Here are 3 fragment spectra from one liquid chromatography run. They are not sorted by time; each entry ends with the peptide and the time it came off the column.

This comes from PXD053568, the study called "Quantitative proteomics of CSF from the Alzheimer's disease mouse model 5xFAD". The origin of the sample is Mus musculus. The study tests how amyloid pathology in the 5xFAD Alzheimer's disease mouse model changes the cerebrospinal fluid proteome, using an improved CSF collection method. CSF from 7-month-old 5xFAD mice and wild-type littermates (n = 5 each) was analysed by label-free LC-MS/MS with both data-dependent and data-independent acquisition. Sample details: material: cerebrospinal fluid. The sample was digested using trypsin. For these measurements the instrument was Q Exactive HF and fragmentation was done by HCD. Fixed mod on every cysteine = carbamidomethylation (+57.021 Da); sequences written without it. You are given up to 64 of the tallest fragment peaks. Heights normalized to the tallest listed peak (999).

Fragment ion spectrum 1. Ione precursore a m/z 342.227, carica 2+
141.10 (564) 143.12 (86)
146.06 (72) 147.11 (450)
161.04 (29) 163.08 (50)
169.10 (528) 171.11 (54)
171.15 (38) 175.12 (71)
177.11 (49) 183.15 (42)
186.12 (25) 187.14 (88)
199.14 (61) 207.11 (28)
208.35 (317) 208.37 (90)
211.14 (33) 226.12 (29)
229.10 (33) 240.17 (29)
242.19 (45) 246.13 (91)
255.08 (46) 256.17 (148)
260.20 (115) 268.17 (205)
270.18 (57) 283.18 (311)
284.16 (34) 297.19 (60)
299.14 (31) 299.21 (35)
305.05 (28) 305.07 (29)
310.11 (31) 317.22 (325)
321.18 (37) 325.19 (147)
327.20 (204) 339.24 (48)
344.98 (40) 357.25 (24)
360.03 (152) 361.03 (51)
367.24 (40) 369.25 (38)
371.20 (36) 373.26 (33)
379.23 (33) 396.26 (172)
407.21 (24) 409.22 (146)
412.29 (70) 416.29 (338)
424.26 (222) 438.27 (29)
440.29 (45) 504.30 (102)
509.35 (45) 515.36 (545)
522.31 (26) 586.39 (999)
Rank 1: PAVVGIK, 99%
Ion assignments: 147.11 y1 +K | 260.20 y2 +I | 317.22 y3 +G | 416.29 y4 +V | 515.36 y5 +V | 586.39 y6 +A | 169.10 b2 +PA | 268.17 b3 +V | 367.24 b4 +V | 424.26 b5 +G | 242.19 y2-H2O | 299.21 y3-H2O | 141.10 a2 | 240.17 a3 | 339.24 a4 | 396.26 a5 | 143.12 internal AV-CO | 171.11 internal AV | 171.15 internal VV-CO | 199.14 internal VV | 256.17 internal VVG | 270.18 internal AVV | 327.20 internal AVVG | 369.25 internal VVGI
Eluted at 34.4 min

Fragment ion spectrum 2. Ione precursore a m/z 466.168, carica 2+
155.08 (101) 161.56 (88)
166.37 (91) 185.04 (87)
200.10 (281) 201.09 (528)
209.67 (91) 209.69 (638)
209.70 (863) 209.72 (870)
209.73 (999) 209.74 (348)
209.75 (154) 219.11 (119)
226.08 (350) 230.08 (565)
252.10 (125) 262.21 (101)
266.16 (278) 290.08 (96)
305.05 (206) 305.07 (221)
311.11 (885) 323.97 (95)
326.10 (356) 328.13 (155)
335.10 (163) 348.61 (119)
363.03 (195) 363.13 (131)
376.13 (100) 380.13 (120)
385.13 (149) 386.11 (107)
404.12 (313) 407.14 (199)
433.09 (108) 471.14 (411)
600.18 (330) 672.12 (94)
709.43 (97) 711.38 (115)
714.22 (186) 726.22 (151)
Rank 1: YM(+15.99)CENQA, 95%
Ion assignments: 311.11 b2 +YM(+15.99) | 471.14 b3 +C | 600.18 b4 +E | 714.22 b5 +N | 200.10 y2-H2O | 201.09 y2-NH3 | 407.14 b3-CH4SO
Eluted at 13.4 min

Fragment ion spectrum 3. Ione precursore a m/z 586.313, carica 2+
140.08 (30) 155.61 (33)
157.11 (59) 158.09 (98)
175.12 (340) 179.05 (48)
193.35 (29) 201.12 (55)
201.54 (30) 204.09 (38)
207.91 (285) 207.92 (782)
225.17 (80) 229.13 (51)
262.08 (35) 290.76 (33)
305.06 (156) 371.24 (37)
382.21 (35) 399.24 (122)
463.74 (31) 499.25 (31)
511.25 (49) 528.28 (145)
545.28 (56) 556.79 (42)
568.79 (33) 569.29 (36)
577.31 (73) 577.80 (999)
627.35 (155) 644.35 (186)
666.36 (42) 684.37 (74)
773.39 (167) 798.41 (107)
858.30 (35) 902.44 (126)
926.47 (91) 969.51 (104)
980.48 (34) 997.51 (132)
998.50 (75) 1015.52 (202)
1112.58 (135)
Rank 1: RLEEVGNQAR, 99%
Ion assignments: 175.12 y1 +R | 545.28 y5 | 644.35 y6 +V | 773.39 y7 +E | 902.44 y8 +E | 1015.52 y9 +L | 399.24 b3 +RLE | 528.28 b4 +E | 627.35 b5 +V | 684.37 b6 +G | 798.41 b7 +N | 926.47 b8 +Q | 463.74 b8 2+ | 997.51 b9 +A | 499.25 b9 2+ | 157.11 y1-H2O | 158.09 y1-NH3 | 229.13 y2-NH3 | 998.50 y9-NH3 | 382.21 b3-NH3 | 511.25 b4-NH3 | 666.36 b6-H2O | 980.48 b9-NH3 | 371.24 a3 | 969.51 a9 | 577.31 precursor-H2O 2+ | 577.80 precursor-NH3 2+
Eluted at 16.9 min